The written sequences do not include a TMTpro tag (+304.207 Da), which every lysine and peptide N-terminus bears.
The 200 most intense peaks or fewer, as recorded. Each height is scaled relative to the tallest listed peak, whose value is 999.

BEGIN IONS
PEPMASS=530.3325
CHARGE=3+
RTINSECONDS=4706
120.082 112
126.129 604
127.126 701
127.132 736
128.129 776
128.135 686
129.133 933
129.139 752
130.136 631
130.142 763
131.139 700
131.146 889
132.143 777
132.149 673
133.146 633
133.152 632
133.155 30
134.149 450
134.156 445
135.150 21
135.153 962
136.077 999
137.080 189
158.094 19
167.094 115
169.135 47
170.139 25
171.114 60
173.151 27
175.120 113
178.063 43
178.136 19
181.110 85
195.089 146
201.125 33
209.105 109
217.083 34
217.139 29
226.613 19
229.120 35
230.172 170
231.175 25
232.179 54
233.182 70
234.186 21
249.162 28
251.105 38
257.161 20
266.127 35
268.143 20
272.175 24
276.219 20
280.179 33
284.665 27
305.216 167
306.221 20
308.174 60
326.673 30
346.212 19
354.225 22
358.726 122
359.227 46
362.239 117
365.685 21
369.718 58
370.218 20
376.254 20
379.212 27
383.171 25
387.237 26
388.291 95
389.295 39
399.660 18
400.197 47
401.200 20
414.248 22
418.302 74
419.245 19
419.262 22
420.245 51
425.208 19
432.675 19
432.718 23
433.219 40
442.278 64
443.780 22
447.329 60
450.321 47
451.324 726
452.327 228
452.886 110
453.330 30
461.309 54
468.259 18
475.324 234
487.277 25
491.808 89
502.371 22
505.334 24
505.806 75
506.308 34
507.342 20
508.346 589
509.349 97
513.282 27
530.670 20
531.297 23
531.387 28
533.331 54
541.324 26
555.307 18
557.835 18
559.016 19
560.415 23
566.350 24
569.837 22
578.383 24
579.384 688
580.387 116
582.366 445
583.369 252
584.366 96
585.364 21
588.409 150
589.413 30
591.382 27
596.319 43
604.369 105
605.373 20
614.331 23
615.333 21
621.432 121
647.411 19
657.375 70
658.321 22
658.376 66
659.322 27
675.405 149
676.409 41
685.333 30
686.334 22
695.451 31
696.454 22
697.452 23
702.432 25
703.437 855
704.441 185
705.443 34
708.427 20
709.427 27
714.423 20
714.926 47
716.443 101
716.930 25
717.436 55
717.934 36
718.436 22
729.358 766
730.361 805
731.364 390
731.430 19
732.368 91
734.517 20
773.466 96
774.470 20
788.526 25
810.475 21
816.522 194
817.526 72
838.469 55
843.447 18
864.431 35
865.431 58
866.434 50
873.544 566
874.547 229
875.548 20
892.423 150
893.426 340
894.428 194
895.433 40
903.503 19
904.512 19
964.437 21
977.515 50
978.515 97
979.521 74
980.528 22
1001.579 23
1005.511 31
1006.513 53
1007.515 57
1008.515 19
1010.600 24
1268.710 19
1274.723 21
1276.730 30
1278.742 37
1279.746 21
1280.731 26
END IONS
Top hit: GLLDLGHAGK 99%
Modifications: only the fixed ones; Formula: C59[13C]14H123N15[15N]4O19; Calculated mass: 1587.9594 Da; Error: +10.2 ppm; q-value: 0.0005; Protein's organism: Mus musculus; Observed mass: 1587.976 Da
Assigned peaks: y1 451.32, y2 508.35, y3 579.38, y4 716.44, y4++ 358.73, y5 773.47, y5++ 387.24, y6++ 443.78, y7 1001.58, y8++ 557.84, b1 362.24, b2 475.32, b3 588.41, b4 703.44, b5 816.52, b6 873.54, b7 1010.60, b7++ 505.81, b8++ 541.32, b9++ 569.84, a2 447.33, a3 560.42, a5 788.53, int(GHA) 266.13, int(LGH) 308.17, int(LGHA) 379.21, whole tag 305.22, tag reporter 126.13, tag reporter 127.13, tag reporter 127.13, tag reporter 128.13, tag reporter 128.14, tag reporter 129.13, tag reporter 129.14, tag reporter 130.14, tag reporter 130.14, tag reporter 131.14, tag reporter 131.15, tag reporter 132.14, tag reporter 132.15, tag reporter 133.15, tag reporter 133.15, tag reporter 133.16, tag reporter 134.15, tag reporter 134.16, tag reporter 135.15, tag reporter 135.15, whole tag M+1 306.22, y4++ M+1 359.23, y1 M+1 452.33, y1 M+2 453.33, b7++ M+1 506.31, y2 M+1 509.35, y3 M+1 580.39, b3 M+1 589.41, b4 M+1 704.44, b4 M+2 705.44, y5 M+1 774.47, b5 M+1 817.53, b6 M+1 874.55, b6 M+2 875.55

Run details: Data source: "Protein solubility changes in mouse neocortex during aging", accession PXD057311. The sample derives from Mus musculus. Sample details: run type: fraction series; material: neocortex; fraction: basic pH fraction 20. Enzyme: trypsin. Fragmentation by HCD; spectra measured on Orbitrap Exploris 480.